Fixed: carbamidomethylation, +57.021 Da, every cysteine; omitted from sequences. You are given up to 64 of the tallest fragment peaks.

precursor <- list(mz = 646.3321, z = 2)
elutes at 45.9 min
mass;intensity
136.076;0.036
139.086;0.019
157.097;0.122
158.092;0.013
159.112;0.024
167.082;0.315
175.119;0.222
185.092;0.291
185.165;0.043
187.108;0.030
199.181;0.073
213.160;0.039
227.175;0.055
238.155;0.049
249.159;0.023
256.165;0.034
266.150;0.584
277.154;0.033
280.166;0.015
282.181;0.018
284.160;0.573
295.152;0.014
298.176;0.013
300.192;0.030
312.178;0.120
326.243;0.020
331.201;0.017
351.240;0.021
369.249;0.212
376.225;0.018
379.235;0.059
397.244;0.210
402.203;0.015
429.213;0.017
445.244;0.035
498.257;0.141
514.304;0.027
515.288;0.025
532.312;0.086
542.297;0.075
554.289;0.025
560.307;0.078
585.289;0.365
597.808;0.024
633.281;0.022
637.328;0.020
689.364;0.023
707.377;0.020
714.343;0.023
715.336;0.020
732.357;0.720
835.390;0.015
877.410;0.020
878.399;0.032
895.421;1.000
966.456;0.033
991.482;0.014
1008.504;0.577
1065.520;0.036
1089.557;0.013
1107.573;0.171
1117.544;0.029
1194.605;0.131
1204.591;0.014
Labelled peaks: Imm-Y at 136.076, a2+ at 157.097, y1-NH3+ at 158.092, internal SV-CO at 159.112, b2-H2O+ at 167.082, y1+ at 175.119, b2+ at 185.092, internal VL-CO at 185.165, internal SV at 187.108, internal VL at 213.160, internal LY-CO at 249.159, a3+ at 256.165, b3-H2O+ at 266.150, internal LY at 277.154, internal SVL-H2O at 282.181, b3+ at 284.160, y2-NH3+ at 295.152, internal SVL at 300.192, y2+ at 312.178, a4+ at 369.249, internal VLY at 376.225, b4-H2O+ at 379.235, b4+ at 397.244, y3+ at 498.257, a5+ at 532.312, b5-H2O+ at 542.297, y8++ at 554.289, b5+ at 560.307, y4+ at 585.289, y9++ at 597.808, parent-H2O++ at 637.328, b6-H2O+ at 689.364, b6+ at 707.377, y5-H2O+ at 714.343, y5-NH3+ at 715.336, y5+ at 732.357, y6-H2O+ at 877.410, y6-NH3+ at 878.399, y6+ at 895.421, y7-NH3+ at 991.482, y7+ at 1008.504, y8-H2O+ at 1089.557, y8+ at 1107.573, b9+ at 1117.544, y9+ at 1194.605
Top candidate: PSVLYFSWHR
Match confidence: 0.99
Monoisotopic mass: 1290.6509 Da | Intensity explained: 93% | Cleavages seen: 9 of 9 | From protein: Polyamine deacetylase HDAC10 (HDAC10, Q969S8) | Residues: 187-196 | Organism: Homo sapiens | Order not shown by the fragments: none

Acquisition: Derived from Homo sapiens. Fragmentation by HCD.